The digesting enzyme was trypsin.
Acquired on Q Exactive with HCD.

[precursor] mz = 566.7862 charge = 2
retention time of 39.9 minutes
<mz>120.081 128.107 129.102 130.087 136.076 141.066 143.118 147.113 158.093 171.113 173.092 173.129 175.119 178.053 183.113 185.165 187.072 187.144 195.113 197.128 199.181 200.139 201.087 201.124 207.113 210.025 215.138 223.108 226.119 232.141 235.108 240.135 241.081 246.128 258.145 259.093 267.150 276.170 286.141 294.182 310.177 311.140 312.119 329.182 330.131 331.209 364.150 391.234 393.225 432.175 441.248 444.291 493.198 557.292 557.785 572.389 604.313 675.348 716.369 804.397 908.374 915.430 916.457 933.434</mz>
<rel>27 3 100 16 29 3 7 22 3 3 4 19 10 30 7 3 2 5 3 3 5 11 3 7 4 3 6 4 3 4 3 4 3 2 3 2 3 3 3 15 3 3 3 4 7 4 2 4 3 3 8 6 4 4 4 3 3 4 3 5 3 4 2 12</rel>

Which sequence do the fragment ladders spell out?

For the precursor at m/z 566.7862 in charge state 2+, the neutral mass is 1131.558 Da.

y ladder as read from the C-terminus, with water plus a proton (19.018) as the base:
y1 147.113: +128.095 = K
y2 294.182: +147.069 = F
y3 441.248: +147.066 = F
y4 604.313: +163.065 = Y
y5 675.348: +71.035 = A
y6 804.397: +129.049 = E
y7 933.434: +129.037 = E
End of the y ladder to MH+: 199.13 = possibly A + K (order not shown)

We read the b series from the N-terminus, starting from a proton (1.007):
b2 200.139: +199.132 = possibly A + K (order not shown)
b3 329.182: +129.043 = E

The steps fix (199.132 Da)EEAYFFK, where a mass stands for residues that they leave open.

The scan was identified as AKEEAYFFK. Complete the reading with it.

199.132 Da is AK, whose residues add up to 199.132.
Its calculated mass is 1131.560 Da, and the precursor gives 1131.558.

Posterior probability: 0.99
Fragment ions:
y1 147.113
y2 294.182
y3 441.248
y4 604.313
y5 675.348
y6 804.397
y7 933.434
b2 200.139
b3 329.182
y1-H2O 129.102
y1-NH3 130.087
y2-H2O 276.170
y7-H2O 915.430
b2-NH3 183.113
parent-H2O²⁺ 557.785
internal EEA-H2O 312.119
internal EEA 330.131
internal EAY 364.150
Imm-F 120.081
Imm-Y 136.076